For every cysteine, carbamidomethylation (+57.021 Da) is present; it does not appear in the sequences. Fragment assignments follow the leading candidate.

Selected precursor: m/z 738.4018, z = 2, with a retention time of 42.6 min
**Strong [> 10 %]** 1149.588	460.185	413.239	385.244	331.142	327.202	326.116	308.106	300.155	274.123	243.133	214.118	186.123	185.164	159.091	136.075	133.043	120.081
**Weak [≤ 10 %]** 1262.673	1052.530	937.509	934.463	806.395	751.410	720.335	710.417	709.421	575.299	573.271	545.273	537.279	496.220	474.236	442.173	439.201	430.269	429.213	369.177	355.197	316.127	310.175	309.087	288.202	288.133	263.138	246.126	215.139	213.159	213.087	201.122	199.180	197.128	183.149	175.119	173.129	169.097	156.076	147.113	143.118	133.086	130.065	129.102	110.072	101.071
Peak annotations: b2 = 214.118; y11 = 1149.588; a2 = 186.123; b3 = 327.202; Imm-F = 120.081; y9 = 937.509; y1 = 175.119; y7 = 751.410; y11 2+ = 575.299; y5 = 537.279; y10 = 1052.530; b3-NH3 = 310.175; y12 = 1262.673
Peptide matches:
#1 NVIPDSVTIGGTFR (highly likely)
Mods: none; Formula: C65H106N18O21; Theoretical neutral mass: 1474.7780 Da; Error: +7.5 ppm; Bond coverage: 7 of 13; Residues the ladder does not order: N1-V2, S6-V7, T8-I9, G10-F13

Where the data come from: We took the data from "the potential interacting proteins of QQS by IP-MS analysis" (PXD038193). Sample source (organism): Arabidopsis thaliana. Sample details: material: anthers; time: flower stage 12-15; genotype: QQS overexpression (35S:QQS-Flag); extract: anti-FLAG immunoprecipitation. enzyme=trypsin. Precursors were fragmented using HCD; instrument: LTQ.